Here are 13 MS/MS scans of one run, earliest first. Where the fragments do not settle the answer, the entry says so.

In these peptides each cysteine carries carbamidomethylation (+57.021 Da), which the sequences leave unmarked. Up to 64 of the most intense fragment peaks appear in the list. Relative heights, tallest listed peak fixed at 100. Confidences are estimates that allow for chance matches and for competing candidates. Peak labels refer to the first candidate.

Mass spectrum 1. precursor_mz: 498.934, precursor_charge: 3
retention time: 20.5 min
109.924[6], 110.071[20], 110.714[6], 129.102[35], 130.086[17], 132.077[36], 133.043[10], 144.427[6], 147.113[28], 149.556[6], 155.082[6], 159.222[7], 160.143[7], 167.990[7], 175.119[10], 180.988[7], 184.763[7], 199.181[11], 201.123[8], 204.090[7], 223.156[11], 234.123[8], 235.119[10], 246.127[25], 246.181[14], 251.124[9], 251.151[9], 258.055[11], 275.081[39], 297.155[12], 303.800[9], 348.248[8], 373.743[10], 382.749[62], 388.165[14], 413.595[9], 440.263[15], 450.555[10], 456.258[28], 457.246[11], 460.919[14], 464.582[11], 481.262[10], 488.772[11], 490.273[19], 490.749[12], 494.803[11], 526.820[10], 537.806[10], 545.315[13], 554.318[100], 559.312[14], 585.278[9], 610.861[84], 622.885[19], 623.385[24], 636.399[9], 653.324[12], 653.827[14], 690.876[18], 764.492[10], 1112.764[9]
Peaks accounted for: y1 +K 147.11, y2 +V 246.18, y5 +RPH 636.40, y6 +K 764.49, y6²⁺ 382.75, y7²⁺ +D 440.26, y9²⁺ +LD 554.32, y10²⁺ +I 610.86, y11²⁺ +C 690.88, y11³⁺ 460.92, b2 +NC 275.08, b3 +I 388.17, y1-H2O 129.10, y1-NH3 130.09, y8-H2O²⁺ 488.77, y9-H2O²⁺ 545.32, b2-NH3 258.06, internal PH 235.12, imm H 110.07, imm C(cam) 133.04
Peptide: NCILDDKRPHVK
Est. probability: 0.99

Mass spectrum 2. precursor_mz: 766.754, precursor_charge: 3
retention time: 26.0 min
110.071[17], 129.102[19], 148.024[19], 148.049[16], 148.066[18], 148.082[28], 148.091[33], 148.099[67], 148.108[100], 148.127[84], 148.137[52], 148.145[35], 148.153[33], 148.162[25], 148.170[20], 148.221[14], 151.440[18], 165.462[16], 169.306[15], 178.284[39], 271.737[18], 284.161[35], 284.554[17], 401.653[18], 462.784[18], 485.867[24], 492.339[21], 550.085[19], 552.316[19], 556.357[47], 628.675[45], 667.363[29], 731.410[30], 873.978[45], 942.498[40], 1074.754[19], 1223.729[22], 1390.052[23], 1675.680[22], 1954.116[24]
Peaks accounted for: y5 556.36, y12²⁺ 667.36, y13²⁺ +K 731.41, y16²⁺ +GID 873.98, y17²⁺ +H 942.50, b5 552.32, y1-H2O 129.10, b3-H2O 284.16, imm H 110.07
Peptide: TSIIHGIDKPQCLAAHPVRGK
Est. probability: 0.90

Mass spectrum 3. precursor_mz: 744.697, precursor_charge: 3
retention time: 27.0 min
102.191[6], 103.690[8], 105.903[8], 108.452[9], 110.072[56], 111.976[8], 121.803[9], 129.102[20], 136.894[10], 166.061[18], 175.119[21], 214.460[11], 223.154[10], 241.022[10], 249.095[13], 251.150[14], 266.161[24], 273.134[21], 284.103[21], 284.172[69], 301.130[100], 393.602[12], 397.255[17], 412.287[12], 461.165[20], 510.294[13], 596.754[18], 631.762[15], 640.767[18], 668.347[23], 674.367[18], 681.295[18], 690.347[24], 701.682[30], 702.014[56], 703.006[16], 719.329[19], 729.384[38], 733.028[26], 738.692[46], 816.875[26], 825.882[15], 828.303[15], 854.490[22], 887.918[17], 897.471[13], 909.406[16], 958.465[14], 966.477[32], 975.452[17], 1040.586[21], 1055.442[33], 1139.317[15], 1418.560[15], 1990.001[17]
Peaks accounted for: y2 +HK 284.17, y3 +I 397.26, y7 854.49, y9 +SV 1040.59, y17²⁺ 966.48, y18³⁺ +H 690.35, b2 +YH 301.13, b3 +C 461.17, b6 +THE 828.30, b9 +AGV 1055.44, b10²⁺ +H 596.75, y1-H2O 129.10, y2-H2O 266.16, b16-H2O²⁺ 909.41, a2 273.13, precursor-H2O³⁺ 738.69, internal IH-CO 223.15, internal IH 251.15, imm H 110.07
Peptide: YHCTHEAGVHSVGLTWIHK
Est. probability: 0.90

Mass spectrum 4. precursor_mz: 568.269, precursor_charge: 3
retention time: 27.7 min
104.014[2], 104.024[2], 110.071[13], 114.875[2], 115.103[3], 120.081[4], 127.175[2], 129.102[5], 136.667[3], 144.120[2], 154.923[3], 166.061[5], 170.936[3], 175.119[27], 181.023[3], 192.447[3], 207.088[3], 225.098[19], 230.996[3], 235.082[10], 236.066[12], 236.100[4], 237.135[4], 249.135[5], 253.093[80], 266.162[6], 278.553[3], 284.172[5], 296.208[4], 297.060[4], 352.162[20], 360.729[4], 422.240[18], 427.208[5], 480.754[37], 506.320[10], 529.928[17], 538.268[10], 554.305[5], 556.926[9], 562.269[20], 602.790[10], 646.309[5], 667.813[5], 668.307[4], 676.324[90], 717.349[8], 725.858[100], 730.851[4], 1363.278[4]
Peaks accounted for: y1 +R 175.12, y4 +ELH 554.31, y7²⁺ +SYR 480.75, y8²⁺ +D 538.27, y9²⁺ +E 602.79, y10²⁺ +F 676.32, y11²⁺ +V 725.86, y12³⁺ +H 529.93, b2 +DH 253.09, b3 +V 352.16, y10-NH3²⁺ 667.81, y11-NH3²⁺ 717.35, b2-H2O 235.08, a2 225.10, precursor-H2O³⁺ 562.27, internal HV 237.14, imm H 110.07, imm F 120.08
Peptide: DHVFEDSYRELHR
Est. probability: 0.99

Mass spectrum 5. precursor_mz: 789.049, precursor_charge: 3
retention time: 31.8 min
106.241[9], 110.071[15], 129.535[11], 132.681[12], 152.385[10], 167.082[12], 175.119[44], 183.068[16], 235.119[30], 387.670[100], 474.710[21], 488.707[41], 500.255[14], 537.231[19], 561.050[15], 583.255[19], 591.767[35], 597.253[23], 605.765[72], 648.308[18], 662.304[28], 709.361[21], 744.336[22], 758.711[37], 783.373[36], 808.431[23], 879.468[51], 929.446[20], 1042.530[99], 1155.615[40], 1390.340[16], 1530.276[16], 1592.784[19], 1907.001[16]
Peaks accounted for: y1 +R 175.12, y6 709.36, y7 +V 808.43, y8 +A 879.47, y9 +Y 1042.53, y10 +I 1155.62, b6²⁺ 387.67, b8²⁺ +MA 488.71, b9²⁺ +P 537.23, b10²⁺ +H 605.77, b11²⁺ +I 662.30, b10-NH3²⁺ 597.25, precursor-NH3³⁺ 783.37, internal PH 235.12, imm H 110.07
Peptide: GCRREDMAPHIYAVAQTAYR
Est. probability: 0.90

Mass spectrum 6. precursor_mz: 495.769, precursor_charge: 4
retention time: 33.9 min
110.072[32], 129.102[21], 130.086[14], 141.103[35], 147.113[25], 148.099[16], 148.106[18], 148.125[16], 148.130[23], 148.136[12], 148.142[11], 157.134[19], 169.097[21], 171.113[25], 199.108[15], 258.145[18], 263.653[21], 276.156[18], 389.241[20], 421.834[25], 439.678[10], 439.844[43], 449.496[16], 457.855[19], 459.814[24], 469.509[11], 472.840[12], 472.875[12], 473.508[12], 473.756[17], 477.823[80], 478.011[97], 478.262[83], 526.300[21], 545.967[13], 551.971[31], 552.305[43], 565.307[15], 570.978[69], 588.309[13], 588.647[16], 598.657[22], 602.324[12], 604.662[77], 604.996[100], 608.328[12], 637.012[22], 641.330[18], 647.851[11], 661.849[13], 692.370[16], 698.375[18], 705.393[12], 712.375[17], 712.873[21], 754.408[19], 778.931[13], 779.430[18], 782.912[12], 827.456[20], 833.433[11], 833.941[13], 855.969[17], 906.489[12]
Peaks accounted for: y1 +K 147.11, y2 +E 276.16, y3 +L 389.24, y4 +H 526.30, y4²⁺ 263.65, y5 +D 641.33, y6 +L 754.41, y11²⁺ 705.39, y12²⁺ +F 778.93, y13²⁺ +P 827.46, y13³⁺ 551.97, y14²⁺ +G 855.97, y14³⁺ 570.98, y15²⁺ +T 906.49, y15³⁺ 604.66, y16³⁺ +P 637.01, y16⁴⁺ 478.01, b2 +AP 169.10, y1-H2O 129.10, y1-NH3 130.09, y2-H2O 258.15, a2 141.10, imm H 110.07, y16⁴⁺ isotope 478.26, y13³⁺ isotope 552.31, y15³⁺ isotope 605.00, y12²⁺ isotope 779.43
Peptide: APTGPFKREELLDHLEK
Est. probability: 0.99

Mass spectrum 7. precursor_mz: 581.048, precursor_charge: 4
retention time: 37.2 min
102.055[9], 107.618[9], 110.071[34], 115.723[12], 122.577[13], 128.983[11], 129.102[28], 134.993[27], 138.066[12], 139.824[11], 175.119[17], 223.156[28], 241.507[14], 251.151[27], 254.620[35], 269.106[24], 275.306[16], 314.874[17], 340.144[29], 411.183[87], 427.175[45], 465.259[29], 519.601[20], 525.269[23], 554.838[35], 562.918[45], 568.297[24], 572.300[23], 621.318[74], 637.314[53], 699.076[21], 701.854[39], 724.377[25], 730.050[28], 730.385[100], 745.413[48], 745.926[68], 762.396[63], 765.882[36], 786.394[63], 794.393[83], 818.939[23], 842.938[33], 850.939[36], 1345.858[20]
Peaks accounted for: y11²⁺ 701.85, y12²⁺ +Q 765.88, y13²⁺ +G 794.39, y14²⁺ +I 850.94, b2 +HM 269.11, b3 +A 340.14, b4 +A 411.18, b5²⁺ +P 254.62, b6 +L 621.32, y1-H2O 129.10, y13-CH4SO²⁺ 762.40, y14-CH4SO²⁺ 818.94, imm E 102.06, imm H 110.07
Peptide: HMAAPLIGQLTRHEIEM[+15.9949]TEK
Est. probability: 0.90

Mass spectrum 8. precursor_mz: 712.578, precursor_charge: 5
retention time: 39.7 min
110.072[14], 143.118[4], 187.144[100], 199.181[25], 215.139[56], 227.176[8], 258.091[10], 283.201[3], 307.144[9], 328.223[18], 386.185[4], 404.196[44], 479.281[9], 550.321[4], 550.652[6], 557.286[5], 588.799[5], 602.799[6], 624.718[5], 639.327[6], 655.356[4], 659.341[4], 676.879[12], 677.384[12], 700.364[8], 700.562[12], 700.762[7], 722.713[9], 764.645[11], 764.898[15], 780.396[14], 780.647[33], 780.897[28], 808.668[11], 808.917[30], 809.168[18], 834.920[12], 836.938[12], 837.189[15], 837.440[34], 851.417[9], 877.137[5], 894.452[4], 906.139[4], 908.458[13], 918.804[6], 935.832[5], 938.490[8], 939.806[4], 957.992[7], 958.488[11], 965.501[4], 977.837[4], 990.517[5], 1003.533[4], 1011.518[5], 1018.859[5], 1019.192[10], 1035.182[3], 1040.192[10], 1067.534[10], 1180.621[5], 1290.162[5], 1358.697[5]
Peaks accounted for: y2 +CK 307.14, y3 +P 404.20, y7 851.42, y14²⁺ 834.92, y15²⁺ +F 908.46, y16²⁺ +V 957.99, y23³⁺ 939.81, y26³⁺ +STL 1040.19, b2 +TL 215.14, b3 +L 328.22, y3-H2O 386.19, a2 187.14, imm H 110.07, y16²⁺ isotope 958.49
Peptide: TLLISTLHRPM[+15.9949]DLHVFHALRQPDVPNHPCK
Est. probability: 0.90

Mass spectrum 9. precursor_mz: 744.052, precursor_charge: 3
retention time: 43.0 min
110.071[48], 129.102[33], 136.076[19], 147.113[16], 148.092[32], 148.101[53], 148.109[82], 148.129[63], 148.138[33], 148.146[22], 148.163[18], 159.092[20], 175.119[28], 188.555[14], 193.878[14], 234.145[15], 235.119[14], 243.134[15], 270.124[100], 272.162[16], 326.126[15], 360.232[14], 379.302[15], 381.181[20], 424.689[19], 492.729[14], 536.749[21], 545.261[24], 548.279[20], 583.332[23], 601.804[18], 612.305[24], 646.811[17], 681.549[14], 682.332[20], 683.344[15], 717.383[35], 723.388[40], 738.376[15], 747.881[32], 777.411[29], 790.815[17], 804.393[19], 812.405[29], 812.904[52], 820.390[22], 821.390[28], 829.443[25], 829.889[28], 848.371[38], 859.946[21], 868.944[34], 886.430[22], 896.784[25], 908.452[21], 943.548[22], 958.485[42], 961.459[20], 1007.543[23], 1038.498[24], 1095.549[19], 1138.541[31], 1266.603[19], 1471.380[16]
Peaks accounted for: y1 +K 147.11, y2 +S 234.15, y3 +M[+15.9949] 381.18, y9 1007.54, b2 +EL 243.13, b7 829.44, b8 +E 958.49, b9 +H 1095.55, b9²⁺ 548.28, b10²⁺ +Q 612.31, b13²⁺ +SAL 747.88, b14²⁺ +E 812.41, b15²⁺ +L 868.94, y1-H2O 129.10, y9-CH4SO 943.55, b11-H2O²⁺ 646.81, b12-H2O²⁺ 682.33, b15-H2O²⁺ 859.95, precursor-NH3³⁺ 738.38, internal SAL 272.16, imm H 110.07, b14²⁺ isotope 812.90
Peptide: ELRTSLEEHQSALELIM[+15.9949]SK
Est. probability: 0.99

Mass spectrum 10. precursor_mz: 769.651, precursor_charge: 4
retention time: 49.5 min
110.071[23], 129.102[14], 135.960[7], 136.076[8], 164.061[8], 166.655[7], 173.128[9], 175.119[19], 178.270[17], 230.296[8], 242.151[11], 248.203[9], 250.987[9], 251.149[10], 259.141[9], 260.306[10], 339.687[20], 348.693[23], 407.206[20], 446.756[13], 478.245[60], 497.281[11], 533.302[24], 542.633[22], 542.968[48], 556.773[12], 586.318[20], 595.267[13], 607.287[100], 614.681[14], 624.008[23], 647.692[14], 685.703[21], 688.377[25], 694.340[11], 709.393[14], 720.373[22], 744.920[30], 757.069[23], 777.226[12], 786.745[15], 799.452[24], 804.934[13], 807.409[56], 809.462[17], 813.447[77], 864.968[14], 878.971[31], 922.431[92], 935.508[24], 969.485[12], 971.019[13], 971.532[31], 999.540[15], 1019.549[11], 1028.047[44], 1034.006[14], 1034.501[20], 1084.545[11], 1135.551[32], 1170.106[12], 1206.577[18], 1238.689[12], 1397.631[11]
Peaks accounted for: y1 +R 175.12, y3 +MT 407.21, y4 +A 478.25, y5 +E 607.29, y6 +L 720.37, y7 +S 807.41, y8 +D 922.43, y11 +GGV 1135.55, y12 +A 1206.58, b6²⁺ 348.69, b7 +I 809.46, b11 1238.69, b12²⁺ +H 688.38, b13²⁺ +L 744.92, b14²⁺ +H 813.45, b14³⁺ 542.63, b15²⁺ +M 878.97, b15³⁺ 586.32, b16²⁺ +L 935.51, b16³⁺ 624.01, b17²⁺ +A 971.02, b17³⁺ 647.69, b18²⁺ +G 999.54, b19²⁺ +G 1028.05, b19³⁺ 685.70, b21³⁺ +VD 757.07, y2-NH3 259.14, b6-H2O²⁺ 339.69, b8-H2O²⁺ 446.76, b9-H2O²⁺ 497.28, b14-NH3²⁺ 804.93, b19-NH3²⁺ 1019.55, b22-NH3²⁺ 1170.11, internal LAG 242.15, internal HL 251.15, imm H 110.07
Peptide: RHLTTSITTLNHLHMLAGGVDSLEAMTR
Est. probability: 0.99

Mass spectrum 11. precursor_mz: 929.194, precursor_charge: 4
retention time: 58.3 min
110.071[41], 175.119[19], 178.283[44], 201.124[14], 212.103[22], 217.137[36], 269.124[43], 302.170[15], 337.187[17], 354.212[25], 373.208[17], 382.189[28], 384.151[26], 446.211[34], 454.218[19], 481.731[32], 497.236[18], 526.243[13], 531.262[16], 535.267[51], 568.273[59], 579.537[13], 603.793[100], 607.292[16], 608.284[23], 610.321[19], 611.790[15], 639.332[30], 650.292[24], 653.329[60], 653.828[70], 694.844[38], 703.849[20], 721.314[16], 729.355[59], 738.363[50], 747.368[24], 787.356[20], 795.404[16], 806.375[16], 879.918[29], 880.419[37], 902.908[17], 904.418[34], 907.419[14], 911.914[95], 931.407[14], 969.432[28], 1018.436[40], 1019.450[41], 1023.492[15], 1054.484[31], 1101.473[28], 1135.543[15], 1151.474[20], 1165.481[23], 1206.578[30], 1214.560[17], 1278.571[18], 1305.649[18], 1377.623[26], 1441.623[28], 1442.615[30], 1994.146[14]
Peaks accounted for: y1 +R 175.12, y4 +CSI 535.27, y5 +D 650.29, y6 +H 787.36, y8 +GS 931.41, y9 +S 1018.44, y10 +M[+15.9949] 1165.48, y11 +L 1278.57, y12 +Y 1441.62, y12²⁺ 721.31, y14²⁺ +GI 806.38, y16²⁺ +PN 911.91, y16³⁺ 608.28, y17²⁺ +D 969.43, y19²⁺ +AV 1054.48, b3 +MIH 382.19, b8 907.42, b8²⁺ 454.22, b10 +LD 1135.54, b10²⁺ 568.27, b11 +A 1206.58, b11²⁺ 603.79, b12 +V 1305.65, b12²⁺ 653.33, b13²⁺ +T 703.85, b14²⁺ +S 747.37, y10-CH4SO 1101.47, y11-CH4SO 1214.56, y12-CH4SO 1377.62, y16-CH4SO²⁺ 879.92, y16-H2O²⁺ 902.91, b13-H2O²⁺ 694.84, b14-H2O²⁺ 738.36, a2 217.14, internal VT 201.12, internal PN 212.10, internal PNG 269.12, internal TSL 302.17, internal TSLA 373.21, internal DPNG 384.15, imm H 110.07, b12²⁺ isotope 653.83, y16-CH4SO²⁺ isotope 880.42, y12 isotope 1442.62
Peptide: MIHSMVAHLDAVTSLAVDPNGIYLM[+15.9949]SGSHDCSIR
Est. probability: 0.99

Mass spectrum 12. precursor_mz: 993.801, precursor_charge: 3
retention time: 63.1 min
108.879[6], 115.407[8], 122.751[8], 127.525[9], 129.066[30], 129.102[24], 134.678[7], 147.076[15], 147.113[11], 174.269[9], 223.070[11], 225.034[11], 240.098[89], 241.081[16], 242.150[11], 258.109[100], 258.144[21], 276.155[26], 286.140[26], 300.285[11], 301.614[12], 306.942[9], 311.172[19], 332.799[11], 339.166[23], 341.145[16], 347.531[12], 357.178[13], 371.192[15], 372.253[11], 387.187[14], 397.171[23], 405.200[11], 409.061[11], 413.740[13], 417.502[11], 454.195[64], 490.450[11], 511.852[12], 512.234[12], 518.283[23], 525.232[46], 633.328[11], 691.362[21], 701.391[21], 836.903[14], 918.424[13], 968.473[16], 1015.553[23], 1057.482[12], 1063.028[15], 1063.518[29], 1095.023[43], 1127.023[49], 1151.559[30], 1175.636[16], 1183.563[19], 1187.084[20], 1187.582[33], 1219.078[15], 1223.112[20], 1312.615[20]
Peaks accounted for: y1 +K 147.11, y2 +E 276.16, y3 +E 405.20, y4 +L 518.28, y8 1015.55, y19²⁺ 1127.02, y20²⁺ +L 1183.56, y21²⁺ +A 1219.08, b2 +EQ 258.11, b3 +V 357.18, y1-H2O 129.10, y2-H2O 258.14, y3-H2O 387.19, y19-CH4SO²⁺ 1095.02, y20-CH4SO²⁺ 1151.56, y21-CH4SO²⁺ 1187.08, b2-H2O 240.10, b2-NH3 241.08, b3-H2O 339.17, b4-H2O 454.20, b5-H2O 525.23, internal GA 129.07, internal ALG 242.15, internal VDA 286.14, internal DAAL 371.19, y21-CH4SO²⁺ isotope 1187.58
Peptide: EQVDAALGAEEM[+15.9949]VEM[+15.9949]LTDRNLNLEEK
Est. probability: 0.90

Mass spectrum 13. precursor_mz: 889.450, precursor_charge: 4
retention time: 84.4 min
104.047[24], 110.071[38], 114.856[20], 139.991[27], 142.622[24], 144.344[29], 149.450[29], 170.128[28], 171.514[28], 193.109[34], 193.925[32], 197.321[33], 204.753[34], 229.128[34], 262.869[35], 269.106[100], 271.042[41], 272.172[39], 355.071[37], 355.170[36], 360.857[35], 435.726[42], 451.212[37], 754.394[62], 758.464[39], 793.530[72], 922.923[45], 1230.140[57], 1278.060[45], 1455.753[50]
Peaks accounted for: y2 +PR 272.17, y6 758.46, b2 +HM 269.11, b7 754.39, y7-CH4SO 793.53, b4-H2O 451.21, imm H 110.07
Peptide: HMSLLTAFMPDSFLRPGGDHDCVLVLLLM[+15.9949]PR
Est. probability: 0.60

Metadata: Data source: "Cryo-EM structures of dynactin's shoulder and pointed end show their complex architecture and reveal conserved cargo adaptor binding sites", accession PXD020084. The sample is from Homo sapiens. Structural study of the dynactin complex combining cryo-EM with crosslinking mass spectrometry to build models of the shoulder and pointed end. Purified dynactin was crosslinked with BS3, digested, and crosslinked peptides were enriched by strong cation exchange and size exclusion chromatography fractionation before LC-MS/MS; crosslinks support subunit assignment. The sample: run type: fraction series; material: purified dynactin complex from brain; treatment: BS3 crosslinking; dose: 1.5 mM BS3; time: 2 hours crosslinking at 4 °C; extract: strong cation exchange crosslink enrichment; fraction: SCX fractions 24-27. The peptides result from digestion with trypsin. Instrument = Orbitrap Fusion Lumos.